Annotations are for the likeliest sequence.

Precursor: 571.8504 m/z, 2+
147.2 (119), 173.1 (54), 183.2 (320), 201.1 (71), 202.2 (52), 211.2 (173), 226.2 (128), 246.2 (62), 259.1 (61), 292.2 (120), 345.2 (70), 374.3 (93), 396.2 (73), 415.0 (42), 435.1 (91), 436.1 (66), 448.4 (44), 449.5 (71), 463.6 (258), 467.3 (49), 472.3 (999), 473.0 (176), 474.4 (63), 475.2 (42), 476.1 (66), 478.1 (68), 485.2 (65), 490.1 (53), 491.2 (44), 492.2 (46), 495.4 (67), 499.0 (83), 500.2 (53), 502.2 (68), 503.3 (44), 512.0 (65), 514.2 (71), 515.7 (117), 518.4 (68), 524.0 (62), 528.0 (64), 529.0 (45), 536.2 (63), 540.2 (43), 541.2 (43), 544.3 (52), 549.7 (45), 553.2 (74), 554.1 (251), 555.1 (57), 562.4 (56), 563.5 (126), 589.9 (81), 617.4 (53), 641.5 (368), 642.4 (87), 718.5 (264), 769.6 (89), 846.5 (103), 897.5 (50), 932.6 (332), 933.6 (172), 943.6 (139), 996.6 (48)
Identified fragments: {"147.2": "y(1)", "246.2": "y(2)", "641.5": "y(6)", "769.6": "y(7)", "932.6": "y(8)", "211.2": "b(2)", "374.3": "b(3)", "897.5": "b(8)", "996.6": "b(9)", "499.0": "b(9)²⁺", "183.2": "a(2)", "474.4": "a(4)", "642.4": "y(6) 13C", "933.6": "y(8) 13C"}
Leading candidate: PIYKPGQIVK (0.99)
Precursor mass error: +0.3 ppm

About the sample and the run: Sample conditions: material: plasma extracellular vesicles. The proteins were cleaved with trypsin. Which instrument and fragmentation? Orbitrap Fusion Lumos and HCD. Fragment masses are of low resolution, good to about 0.5 m/z.